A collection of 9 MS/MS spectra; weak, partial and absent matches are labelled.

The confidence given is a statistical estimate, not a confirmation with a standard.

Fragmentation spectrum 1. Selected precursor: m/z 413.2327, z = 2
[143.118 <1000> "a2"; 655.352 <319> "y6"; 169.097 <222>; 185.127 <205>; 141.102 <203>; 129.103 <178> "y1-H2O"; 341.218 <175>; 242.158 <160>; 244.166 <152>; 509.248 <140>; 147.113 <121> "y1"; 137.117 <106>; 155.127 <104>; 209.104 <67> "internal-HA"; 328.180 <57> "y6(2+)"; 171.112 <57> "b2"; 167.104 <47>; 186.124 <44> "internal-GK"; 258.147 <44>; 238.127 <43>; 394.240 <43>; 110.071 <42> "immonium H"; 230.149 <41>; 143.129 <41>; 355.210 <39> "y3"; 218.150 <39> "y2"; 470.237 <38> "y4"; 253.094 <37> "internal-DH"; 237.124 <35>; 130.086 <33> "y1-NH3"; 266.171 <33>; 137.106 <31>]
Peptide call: GIGKDHAK (85%)
Backbone bonds with an ion: 5 of 7
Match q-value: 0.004
Stretches of unproven order: G1-I2, G3-K4

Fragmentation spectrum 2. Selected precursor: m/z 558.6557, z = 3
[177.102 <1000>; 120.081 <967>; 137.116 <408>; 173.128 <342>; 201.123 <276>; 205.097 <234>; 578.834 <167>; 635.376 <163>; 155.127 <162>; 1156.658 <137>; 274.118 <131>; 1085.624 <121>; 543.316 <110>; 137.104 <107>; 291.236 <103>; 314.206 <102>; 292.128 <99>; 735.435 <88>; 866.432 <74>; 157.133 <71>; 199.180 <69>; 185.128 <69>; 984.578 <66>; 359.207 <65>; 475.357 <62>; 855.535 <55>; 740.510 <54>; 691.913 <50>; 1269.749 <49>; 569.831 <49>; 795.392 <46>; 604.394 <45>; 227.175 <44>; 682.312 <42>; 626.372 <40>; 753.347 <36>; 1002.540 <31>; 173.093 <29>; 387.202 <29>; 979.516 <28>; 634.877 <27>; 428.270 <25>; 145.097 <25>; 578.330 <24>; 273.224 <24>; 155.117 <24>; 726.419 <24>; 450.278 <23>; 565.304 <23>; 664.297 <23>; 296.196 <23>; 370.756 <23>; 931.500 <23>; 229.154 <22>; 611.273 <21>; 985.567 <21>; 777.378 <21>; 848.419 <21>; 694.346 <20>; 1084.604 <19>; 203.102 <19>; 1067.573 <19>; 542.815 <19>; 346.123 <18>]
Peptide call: unknown

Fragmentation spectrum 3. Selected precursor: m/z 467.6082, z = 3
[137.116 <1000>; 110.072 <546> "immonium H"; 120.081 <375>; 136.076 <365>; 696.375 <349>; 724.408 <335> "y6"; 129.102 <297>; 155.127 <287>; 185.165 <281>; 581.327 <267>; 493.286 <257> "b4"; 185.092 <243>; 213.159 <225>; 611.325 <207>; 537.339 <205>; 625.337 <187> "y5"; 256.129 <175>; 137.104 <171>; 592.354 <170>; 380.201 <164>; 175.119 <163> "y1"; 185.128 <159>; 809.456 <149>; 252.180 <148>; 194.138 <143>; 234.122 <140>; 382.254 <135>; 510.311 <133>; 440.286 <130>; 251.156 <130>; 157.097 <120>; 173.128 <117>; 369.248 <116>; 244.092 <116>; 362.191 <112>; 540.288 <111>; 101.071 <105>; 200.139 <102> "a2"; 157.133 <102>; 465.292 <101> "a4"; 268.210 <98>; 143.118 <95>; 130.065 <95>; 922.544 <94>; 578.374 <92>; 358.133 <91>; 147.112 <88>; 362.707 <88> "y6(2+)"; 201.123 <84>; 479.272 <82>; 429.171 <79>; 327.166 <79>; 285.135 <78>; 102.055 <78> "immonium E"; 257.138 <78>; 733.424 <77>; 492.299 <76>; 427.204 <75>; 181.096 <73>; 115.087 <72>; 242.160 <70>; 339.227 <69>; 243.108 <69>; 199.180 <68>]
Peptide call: NIHKALVAEHLR (50%)

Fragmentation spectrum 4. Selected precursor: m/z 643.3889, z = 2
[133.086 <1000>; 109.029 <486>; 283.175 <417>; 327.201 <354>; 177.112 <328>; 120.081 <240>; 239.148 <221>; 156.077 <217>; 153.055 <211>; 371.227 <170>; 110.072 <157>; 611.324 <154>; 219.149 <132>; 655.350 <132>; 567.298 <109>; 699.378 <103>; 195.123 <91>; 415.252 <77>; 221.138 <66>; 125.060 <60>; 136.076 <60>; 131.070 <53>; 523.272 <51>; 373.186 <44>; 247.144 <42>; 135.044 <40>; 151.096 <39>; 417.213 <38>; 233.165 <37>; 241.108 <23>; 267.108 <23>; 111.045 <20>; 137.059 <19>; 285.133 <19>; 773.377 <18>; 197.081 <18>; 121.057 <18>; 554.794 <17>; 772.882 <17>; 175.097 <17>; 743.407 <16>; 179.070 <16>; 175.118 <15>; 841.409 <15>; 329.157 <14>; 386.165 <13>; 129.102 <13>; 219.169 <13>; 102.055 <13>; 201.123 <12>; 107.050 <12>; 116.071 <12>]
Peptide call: no peptide assigned

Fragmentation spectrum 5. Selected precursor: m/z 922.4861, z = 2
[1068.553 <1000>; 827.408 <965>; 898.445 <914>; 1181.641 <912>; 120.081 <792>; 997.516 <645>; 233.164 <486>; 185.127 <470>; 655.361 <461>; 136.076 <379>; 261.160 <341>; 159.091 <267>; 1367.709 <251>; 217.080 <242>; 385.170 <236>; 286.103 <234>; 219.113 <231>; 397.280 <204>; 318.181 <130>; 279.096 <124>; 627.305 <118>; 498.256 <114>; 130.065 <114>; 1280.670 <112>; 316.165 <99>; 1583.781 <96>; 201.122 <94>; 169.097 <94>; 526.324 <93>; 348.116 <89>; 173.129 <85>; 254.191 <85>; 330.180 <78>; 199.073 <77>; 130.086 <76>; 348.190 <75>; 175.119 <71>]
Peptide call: no peptide assigned

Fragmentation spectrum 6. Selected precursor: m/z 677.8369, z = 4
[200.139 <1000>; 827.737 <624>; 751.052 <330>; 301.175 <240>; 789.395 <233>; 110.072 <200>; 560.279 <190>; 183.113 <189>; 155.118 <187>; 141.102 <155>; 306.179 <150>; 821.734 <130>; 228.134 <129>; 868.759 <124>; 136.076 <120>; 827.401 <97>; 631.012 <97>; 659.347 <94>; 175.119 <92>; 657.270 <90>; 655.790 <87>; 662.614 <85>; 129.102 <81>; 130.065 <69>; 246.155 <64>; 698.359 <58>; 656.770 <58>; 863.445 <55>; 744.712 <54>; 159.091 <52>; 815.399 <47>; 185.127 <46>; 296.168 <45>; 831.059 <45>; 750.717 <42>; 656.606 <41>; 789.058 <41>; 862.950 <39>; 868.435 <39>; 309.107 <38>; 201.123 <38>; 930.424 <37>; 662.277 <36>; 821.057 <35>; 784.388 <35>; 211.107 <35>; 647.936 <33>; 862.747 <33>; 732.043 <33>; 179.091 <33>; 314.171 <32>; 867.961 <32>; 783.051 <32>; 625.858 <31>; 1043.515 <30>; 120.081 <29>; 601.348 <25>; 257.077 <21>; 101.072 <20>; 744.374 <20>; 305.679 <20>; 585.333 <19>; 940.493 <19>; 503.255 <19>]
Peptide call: no peptide assigned

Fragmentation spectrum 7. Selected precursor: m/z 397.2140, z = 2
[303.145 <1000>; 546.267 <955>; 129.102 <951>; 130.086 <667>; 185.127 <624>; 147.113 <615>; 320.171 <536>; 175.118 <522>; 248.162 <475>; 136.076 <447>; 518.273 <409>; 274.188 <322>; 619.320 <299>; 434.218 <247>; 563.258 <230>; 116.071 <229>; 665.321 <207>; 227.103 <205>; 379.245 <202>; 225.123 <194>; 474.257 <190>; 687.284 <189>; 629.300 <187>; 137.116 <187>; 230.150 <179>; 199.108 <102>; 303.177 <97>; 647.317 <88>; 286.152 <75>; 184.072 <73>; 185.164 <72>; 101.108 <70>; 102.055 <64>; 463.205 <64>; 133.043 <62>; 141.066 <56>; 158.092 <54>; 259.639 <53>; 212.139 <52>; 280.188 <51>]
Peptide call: unidentified

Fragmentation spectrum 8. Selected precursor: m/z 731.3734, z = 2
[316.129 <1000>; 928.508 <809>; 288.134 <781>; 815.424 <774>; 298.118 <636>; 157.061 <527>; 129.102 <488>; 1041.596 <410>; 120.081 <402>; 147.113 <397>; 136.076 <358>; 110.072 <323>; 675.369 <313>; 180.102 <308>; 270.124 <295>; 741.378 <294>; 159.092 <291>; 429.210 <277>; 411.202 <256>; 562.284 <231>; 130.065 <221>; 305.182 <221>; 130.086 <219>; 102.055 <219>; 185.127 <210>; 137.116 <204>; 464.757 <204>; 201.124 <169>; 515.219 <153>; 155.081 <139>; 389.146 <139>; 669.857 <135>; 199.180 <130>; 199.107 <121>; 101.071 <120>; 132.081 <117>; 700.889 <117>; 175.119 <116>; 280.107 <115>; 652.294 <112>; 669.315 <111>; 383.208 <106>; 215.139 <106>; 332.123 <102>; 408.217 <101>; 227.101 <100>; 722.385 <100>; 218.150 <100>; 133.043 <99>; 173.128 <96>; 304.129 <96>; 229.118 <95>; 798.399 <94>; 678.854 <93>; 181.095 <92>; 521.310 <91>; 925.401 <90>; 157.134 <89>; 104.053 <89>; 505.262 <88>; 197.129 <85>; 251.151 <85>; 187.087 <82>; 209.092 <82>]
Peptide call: no peptide assigned

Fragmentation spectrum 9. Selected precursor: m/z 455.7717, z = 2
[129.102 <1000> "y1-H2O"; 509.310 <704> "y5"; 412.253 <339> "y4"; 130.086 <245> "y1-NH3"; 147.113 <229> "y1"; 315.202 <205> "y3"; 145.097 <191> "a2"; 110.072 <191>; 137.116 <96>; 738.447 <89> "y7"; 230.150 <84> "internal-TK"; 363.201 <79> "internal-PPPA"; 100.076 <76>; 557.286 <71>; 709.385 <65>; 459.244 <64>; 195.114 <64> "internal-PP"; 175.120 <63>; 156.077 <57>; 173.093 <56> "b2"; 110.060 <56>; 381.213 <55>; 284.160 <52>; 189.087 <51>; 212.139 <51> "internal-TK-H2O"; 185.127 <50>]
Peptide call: ATTKPPPAK (90%)
Backbone bonds with an ion: 5 of 8
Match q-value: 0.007
Stretches of unproven order: A1-T2, T3-K4, P7-A8

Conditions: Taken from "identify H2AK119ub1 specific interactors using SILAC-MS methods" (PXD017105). Derived from Homo sapiens. The study seeks nuclear proteins that bind specifically to nucleosomes carrying H2A lysine 119 monoubiquitination. Immobilised unmodified H2A or H2AK119ub1 mononucleosomes were incubated with SILAC light or heavy 293T nuclear extracts, and the pull-downs were combined and analysed in forward and label-swapped reverse experiments, each in duplicate. Sample details: strain: HEK293T; material: nuclear extract pull-down; extract: mononucleosome pull-down, in-gel digest; bait: H2AK119ub1 mononucleosome and unmodified H2A mononucleosome mixed. For digestion, trypsin was used. Spectra were recorded on Q Exactive using HCD fragmentation.